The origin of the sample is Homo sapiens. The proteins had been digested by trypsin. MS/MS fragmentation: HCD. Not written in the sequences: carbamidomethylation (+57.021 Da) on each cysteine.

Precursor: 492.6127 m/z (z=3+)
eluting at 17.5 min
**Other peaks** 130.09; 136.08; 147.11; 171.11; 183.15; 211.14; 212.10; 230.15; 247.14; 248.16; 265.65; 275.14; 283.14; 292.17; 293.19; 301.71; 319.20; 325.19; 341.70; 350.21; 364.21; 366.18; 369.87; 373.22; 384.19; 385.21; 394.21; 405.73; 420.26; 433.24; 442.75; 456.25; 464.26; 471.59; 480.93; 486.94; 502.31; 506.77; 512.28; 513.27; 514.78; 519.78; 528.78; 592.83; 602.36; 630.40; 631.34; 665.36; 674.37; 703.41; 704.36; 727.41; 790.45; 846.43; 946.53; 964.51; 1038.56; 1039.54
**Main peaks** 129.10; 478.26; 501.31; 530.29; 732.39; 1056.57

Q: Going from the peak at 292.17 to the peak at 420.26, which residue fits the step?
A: The separation is 128.09, consistent with lysine (K) at residue mass 128.09.

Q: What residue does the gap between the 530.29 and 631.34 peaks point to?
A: The residue mass of threonine (T) is 101.05, which matches the gap of 101.05.

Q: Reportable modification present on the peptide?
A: No modification to report.

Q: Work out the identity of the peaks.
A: y5 (530.29) | y1-18 (129.10) | y7 (732.39) | y10 (1056.57) | y6 (631.34) | y10(2+) (528.78) | precursor-17(3+) (486.94) | y1 (147.11) | b2 (292.17) | y8 (846.43) | PNA internal (283.14) | PN internal (212.10) | y1-17 (130.09) | y2 (248.16) | TPNA internal (384.19) | y10-18(2+) (519.78) | y5(2+) (265.65) | y3 (319.20) | y4 (433.24) | y5-18 (512.28) | PL-28 internal (183.15) | y11(2+) (592.83) | y12(2+) (674.37) | b2-17 (275.14) | PL internal (211.14) | y5-17 (513.27) | PLN internal (325.19) | b5 (630.40) | b3 (420.26) | b6-17 (727.41) | b12(2+) (665.36) | Imm-Y (136.08) | y10-18 (1038.56) | b8 (946.53) | y2-18 (230.15) | b6-17(2+) (364.21) | y10-17 (1039.54)

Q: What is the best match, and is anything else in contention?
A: KYKPLNTTPNATK, 0.99

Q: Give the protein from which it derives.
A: Serine/threonine-protein phosphatase 1 regulatory subunit 10 (PPP1R10, Q96QC0), residues 262 to 274.